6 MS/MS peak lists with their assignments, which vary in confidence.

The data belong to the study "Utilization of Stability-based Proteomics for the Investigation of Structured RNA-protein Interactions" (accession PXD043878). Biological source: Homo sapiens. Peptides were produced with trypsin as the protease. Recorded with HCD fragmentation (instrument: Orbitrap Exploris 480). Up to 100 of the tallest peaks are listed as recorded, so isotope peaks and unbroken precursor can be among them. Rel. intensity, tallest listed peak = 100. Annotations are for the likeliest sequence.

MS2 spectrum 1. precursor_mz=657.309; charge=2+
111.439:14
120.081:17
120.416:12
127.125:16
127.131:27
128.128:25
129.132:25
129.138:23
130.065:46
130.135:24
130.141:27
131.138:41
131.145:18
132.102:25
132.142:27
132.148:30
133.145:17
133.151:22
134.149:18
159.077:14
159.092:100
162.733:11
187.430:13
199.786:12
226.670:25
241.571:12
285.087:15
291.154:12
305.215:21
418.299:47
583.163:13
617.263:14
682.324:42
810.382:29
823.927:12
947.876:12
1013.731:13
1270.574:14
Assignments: none
Proposed peptides: no reliable match
Precursor neutral mass: 1312.603 Da

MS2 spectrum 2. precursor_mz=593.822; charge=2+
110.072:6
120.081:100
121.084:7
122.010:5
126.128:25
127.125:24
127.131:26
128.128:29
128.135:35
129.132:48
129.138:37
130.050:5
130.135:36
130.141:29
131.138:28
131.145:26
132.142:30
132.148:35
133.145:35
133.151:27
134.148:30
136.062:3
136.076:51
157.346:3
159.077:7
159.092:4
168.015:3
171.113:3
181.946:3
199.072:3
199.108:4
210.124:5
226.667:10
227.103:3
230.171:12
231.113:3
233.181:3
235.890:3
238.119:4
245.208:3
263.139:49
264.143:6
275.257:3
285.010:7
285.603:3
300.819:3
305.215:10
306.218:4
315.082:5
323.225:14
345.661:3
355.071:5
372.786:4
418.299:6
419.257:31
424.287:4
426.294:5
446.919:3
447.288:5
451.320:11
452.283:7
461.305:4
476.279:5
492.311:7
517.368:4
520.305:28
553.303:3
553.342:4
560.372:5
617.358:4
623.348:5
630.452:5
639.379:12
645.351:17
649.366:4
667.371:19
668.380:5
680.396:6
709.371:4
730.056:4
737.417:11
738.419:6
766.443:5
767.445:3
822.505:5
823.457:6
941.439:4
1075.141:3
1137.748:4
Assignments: immonium F 120.08, immonium F M+1 121.08, tag reporter 126.13, tag reporter 127.13, tag reporter 127.13, tag reporter 128.13, tag reporter 128.14, tag reporter 129.13, tag reporter 129.14, tag reporter 130.14, tag reporter 130.14, tag reporter 131.14, tag reporter 131.15, tag reporter 132.14, tag reporter 132.15, tag reporter 133.15, tag reporter 133.15, tag reporter 134.15, int. GT 159.08, int. TP-CO 171.11, int. TP 199.11, y2 263.14, y2 M+1 264.14, whole tag 305.22, whole tag M+1 306.22, b1 419.26, a2 492.31, b2 520.31, a3 639.38, b3-H2O 649.37, b3 667.37, b3 M+1 668.38, b4 766.44, b4 M+1 767.45, b5 823.46
Proposed peptides:
1. (+304.21)-NTFVGTPF 98%
Monoisotopic mass: 1185.6355 Da
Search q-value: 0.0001
Precursor neutral mass: 1185.629 Da
Order taken from the database: P7-F8

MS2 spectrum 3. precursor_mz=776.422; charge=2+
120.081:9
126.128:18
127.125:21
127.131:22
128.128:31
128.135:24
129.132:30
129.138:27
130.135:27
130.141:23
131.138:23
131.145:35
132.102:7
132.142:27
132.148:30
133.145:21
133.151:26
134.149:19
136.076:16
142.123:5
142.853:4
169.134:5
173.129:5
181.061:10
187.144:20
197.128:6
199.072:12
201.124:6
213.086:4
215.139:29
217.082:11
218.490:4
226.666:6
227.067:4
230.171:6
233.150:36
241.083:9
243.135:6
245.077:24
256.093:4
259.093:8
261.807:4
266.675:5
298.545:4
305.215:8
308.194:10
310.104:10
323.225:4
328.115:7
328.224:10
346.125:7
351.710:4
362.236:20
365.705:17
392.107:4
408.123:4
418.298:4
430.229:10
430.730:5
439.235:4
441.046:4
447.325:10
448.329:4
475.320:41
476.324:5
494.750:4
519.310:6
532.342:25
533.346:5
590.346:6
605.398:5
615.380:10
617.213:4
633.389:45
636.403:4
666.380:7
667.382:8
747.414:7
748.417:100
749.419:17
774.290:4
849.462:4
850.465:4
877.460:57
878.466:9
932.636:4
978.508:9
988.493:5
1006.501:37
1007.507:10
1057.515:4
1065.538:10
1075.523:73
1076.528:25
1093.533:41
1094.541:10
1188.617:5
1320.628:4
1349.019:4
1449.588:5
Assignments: tag reporter 126.13, tag reporter 127.13, tag reporter 127.13, tag reporter 128.13, tag reporter 128.14, tag reporter 129.13, tag reporter 129.14, tag reporter 130.14, tag reporter 130.14, tag reporter 131.14, tag reporter 131.15, tag reporter 132.14, tag reporter 132.15, tag reporter 133.15, tag reporter 133.15, tag reporter 134.15, int. SI-CO 173.13, int. TD-H2O 199.07, int. SI 201.12, y2-H2O 215.14, int. TD 217.08, int. DE-H2O 227.07, y2 233.15, int. EE-H2O 241.08, int. DE 245.08, int. EE 259.09, whole tag 305.22, int. TDE-H2O 328.12, y3-H2O 328.22, int. TDE 346.13, b1 362.24, a2 447.33, a2 M+1 448.33, b2 475.32, b2 M+1 476.32, b3 532.34, b3 M+1 533.35, a4 605.40, b4-H2O 615.38, b4 633.39, b5 748.42, b5 M+1 749.42, a6 849.46, a6 M+1 850.47, b6 877.46, b6 M+1 878.47, a7 978.51, b7-H2O 988.49, b7 1006.50, b7 M+1 1007.51, a8 1065.54, b8-H2O 1075.52, b8-H2O M+1 1076.53, b8 1093.53, b8 M+1 1094.54, b9-H2O 1188.62
Proposed peptides:
1. (+304.21)-GLGTDEESILTL 99%
Monoisotopic mass: 1550.8364 Da
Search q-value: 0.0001
Protein: Annexin A5 (ANXA5, P08758)
Precursor neutral mass: 1550.829 Da
Order taken from the database: T11-L12

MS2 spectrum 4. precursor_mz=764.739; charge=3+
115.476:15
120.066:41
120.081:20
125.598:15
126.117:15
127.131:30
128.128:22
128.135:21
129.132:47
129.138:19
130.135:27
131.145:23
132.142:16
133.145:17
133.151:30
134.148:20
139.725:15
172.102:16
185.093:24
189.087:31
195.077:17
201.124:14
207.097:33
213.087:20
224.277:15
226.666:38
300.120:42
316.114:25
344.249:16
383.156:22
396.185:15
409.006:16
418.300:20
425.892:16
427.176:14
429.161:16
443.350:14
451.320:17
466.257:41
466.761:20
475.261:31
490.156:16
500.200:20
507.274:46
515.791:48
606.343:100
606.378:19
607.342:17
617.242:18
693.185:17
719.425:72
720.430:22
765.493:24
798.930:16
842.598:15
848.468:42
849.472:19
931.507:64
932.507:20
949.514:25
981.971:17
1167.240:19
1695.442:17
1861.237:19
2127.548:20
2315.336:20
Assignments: y1 120.07, tag reporter 126.12, tag reporter 127.13, tag reporter 128.13, tag reporter 128.14, tag reporter 129.13, tag reporter 129.14, tag reporter 130.14, tag reporter 131.15, tag reporter 132.14, tag reporter 133.15, tag reporter 133.15, tag reporter 134.15, y2-H2O 189.09, y2 207.10, int. PSD 300.12, int. DEA 316.11, int. PSDE 429.16, int. PSDEA 500.20, b2 507.27, b3 606.34, b3 M+1 607.34, b4 719.43, b4 M+1 720.43, b5 848.47, b5 M+1 849.47, b6-H2O 931.51, b6-H2O M+1 932.51, b6 949.51
Proposed peptides:
1. (+304.21)-SDVLETVVLINPSDEAVST 90%
Monoisotopic mass: 2291.2069 Da
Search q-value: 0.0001
Protein: Microtubule-associated protein 1B (MAP1B, P46821)
Precursor neutral mass: 2291.195 Da
Order taken from the database: S1-D2, V7-V17

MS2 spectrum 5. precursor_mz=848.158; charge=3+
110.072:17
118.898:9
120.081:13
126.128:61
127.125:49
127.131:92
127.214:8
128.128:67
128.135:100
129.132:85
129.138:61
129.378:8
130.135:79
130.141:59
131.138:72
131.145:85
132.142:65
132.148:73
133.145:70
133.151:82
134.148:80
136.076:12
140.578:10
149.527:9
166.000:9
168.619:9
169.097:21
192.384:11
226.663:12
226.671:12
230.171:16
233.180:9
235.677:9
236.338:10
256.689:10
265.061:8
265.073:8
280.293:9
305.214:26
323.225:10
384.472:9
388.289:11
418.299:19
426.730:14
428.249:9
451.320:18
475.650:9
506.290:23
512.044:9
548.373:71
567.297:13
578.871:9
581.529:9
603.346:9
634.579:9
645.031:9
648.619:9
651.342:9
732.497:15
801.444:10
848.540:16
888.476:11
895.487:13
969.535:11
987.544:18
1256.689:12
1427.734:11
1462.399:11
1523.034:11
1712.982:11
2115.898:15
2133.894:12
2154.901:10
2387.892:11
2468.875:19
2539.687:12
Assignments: tag reporter 126.13, tag reporter 127.13, tag reporter 127.13, tag reporter 128.13, tag reporter 128.14, tag reporter 129.13, tag reporter 129.14, tag reporter 130.14, tag reporter 130.14, tag reporter 131.14, tag reporter 131.15, tag reporter 132.14, tag reporter 132.15, tag reporter 133.15, tag reporter 133.15, tag reporter 134.15, whole tag 305.21, y1 451.32, b2 506.29, y2 548.37, b3 603.35, y4 732.50, b5 801.44, b6 888.48, b7-H2O 969.54, b7 987.54, b10 1256.69
Proposed peptides:
1. (+304.21)-SNPPTSVPTAPALSSVIAPK(+304.21) 90%
Monoisotopic mass: 2541.4663 Da
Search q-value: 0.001
Protein: TOM1-like protein 1 (TOM1L1, O75674)
Precursor neutral mass: 2541.452 Da
Order taken from the database: S1-N2, P4-T5, P8-A10, P11-V16, I17-A18

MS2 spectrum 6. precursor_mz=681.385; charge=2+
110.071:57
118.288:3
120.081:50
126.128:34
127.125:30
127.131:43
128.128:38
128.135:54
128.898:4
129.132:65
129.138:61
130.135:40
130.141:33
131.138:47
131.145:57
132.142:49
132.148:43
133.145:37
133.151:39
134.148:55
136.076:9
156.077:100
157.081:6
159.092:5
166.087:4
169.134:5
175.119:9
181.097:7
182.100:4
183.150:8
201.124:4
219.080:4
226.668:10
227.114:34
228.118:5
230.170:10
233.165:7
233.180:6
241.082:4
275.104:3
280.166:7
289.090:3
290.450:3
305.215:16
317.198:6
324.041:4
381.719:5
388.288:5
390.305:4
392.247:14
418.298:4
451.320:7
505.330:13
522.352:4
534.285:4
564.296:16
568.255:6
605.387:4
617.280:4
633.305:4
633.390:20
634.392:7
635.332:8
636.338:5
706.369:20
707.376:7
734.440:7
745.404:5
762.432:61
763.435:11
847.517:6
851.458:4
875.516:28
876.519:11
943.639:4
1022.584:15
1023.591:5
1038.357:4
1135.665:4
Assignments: immonium H 110.07, immonium F 120.08, tag reporter 126.13, tag reporter 127.13, tag reporter 127.13, tag reporter 128.13, tag reporter 128.14, tag reporter 129.13, tag reporter 129.14, tag reporter 130.14, tag reporter 130.14, tag reporter 131.14, tag reporter 131.15, tag reporter 132.14, tag reporter 132.15, tag reporter 133.15, tag reporter 133.15, tag reporter 134.15, y1 156.08, y1 M+1 157.08, y2 227.11, y2 M+1 228.12, whole tag 305.22, b1 392.25, b2 505.33, b3 633.39, b3 M+1 634.39, a4 734.44, b4-NH3 745.40, b4 762.43, b4 M+1 763.44, a5 847.52, b5 875.52, b5 M+1 876.52, b6 1022.58, b6 M+1 1023.59, b7 1135.67
Proposed peptides:
1. (+304.21)-SLQELFLAH 99%
Monoisotopic mass: 1360.7675 Da
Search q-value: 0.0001
Protein: Poly [ADP-ribose] polymerase 1 (PARP1, P09874)
Precursor neutral mass: 1360.755 Da
Order taken from the database: none